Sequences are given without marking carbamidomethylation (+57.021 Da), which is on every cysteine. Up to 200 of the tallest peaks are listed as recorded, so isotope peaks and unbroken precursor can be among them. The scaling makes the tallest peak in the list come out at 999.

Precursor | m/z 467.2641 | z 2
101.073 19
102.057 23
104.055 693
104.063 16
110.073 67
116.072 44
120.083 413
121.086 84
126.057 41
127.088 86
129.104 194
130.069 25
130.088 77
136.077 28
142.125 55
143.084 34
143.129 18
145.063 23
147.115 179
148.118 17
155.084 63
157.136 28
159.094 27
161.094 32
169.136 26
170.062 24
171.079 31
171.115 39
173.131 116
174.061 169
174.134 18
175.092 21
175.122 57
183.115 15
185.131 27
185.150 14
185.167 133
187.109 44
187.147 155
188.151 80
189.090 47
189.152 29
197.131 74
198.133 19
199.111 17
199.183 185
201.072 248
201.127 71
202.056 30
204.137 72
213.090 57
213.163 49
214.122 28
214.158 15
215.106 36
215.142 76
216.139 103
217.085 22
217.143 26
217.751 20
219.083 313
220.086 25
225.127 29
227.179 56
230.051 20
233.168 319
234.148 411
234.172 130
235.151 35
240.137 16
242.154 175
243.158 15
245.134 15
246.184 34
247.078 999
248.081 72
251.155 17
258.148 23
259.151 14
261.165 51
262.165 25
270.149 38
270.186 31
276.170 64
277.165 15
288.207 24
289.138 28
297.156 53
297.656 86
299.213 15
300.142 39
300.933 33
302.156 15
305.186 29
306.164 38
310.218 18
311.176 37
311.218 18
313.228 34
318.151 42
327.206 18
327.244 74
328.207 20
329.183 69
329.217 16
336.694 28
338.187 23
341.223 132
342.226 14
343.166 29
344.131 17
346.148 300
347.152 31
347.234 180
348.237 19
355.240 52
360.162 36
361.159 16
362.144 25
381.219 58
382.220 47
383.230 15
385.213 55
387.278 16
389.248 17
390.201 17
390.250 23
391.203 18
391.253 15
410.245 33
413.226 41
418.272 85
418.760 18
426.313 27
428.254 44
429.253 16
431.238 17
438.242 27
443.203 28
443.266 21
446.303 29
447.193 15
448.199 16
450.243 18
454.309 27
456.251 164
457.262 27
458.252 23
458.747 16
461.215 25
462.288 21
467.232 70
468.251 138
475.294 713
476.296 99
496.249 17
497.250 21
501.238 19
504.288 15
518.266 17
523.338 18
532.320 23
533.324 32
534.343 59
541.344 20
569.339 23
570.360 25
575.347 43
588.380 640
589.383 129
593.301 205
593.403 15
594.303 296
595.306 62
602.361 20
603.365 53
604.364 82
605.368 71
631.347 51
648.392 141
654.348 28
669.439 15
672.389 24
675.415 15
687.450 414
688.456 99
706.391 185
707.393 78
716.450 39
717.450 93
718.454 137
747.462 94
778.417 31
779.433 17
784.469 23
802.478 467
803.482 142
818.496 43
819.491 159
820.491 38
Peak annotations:
b2	247.078
y5	475.294
M immonium	104.055
y6	588.380
y8	802.478
y7	687.450
y2	234.148
a2	219.083
b3	346.148
y1-H2O	129.104
y3	347.234
y1	147.115
int(IGA)	242.154
y8 M+1	803.482
int(VI-CO)	185.167
int(VIGA)	341.223
y6 M+1	589.383
y2-H2O	216.139
y5 M+1	476.296
y7 M+1	688.456
y4	418.272
y1-NH3	130.088
b2 M+1	248.081
y4-NH3(2+)	201.127
int(DVIG)	385.213
int(IGAI)	355.240
int(VI)	213.163
int(DV-CO)	187.109
a3	318.151
int(IG)	171.115
int(DV)	215.106
y2 M+1	235.151
int(VIG)	270.186
b3 M+1	347.152
int(AI-CO)	157.136
int(AI)	185.131
y2-H2O M+1	217.143
a2 M+1	220.086
y8-H2O	784.469
y3 M+1	348.237
y1 M+1	148.118
precursor-NH3(2+)	458.747
y7-H2O	669.439
int(IGA) M+1	243.158
int(VIGA) M+1	342.226
Suggested sequence: MDVIGAISK, probability 99%
Modified residues: none
Molecular formula: C40H72N10O13S
Monoisotopic mass: 932.5001 Da
Error: +14.5 ppm
Backbone bonds with an ion: 8 of 8
Precursor neutral mass: 932.514 Da

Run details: Sample conditions: material: bacterial cells; medium: meat simulation medium; time: exponential growth phase. The peptides come from proteins digested with trypsin. The peptide ions were fragmented by HCD; the mass spectrometer was Q Exactive HF-X.